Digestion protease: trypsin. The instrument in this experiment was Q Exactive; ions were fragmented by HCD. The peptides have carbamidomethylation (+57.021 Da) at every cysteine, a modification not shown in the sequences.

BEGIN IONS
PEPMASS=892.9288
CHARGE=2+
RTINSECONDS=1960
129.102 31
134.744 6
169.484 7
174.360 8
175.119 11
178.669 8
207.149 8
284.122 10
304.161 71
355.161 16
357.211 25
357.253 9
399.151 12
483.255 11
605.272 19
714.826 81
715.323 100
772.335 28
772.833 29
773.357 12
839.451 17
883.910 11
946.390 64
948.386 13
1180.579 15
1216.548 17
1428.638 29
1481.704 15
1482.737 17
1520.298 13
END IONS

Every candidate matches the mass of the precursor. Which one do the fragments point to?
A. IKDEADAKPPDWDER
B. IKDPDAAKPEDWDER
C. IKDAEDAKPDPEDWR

Candidate B.

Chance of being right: 0.99
What each peak is:
175.12: y(1)
284.12: int. PDA
304.16: y(2)
355.16: int. PDAA
357.21: b(3)
399.15: int. DPDA
483.26: int. PDAAK
605.27: y(4)
714.83: y(12) 2+
715.32: y(12) 2+ isotope
772.34: y(13) 2+
772.83: y(13) 2+ isotope
839.45: b(8)
883.91: prec-H2O 2+
946.39: y(7)
1180.58: b(11)
1216.55: y(10)
1428.64: y(12)
1481.70: b(13)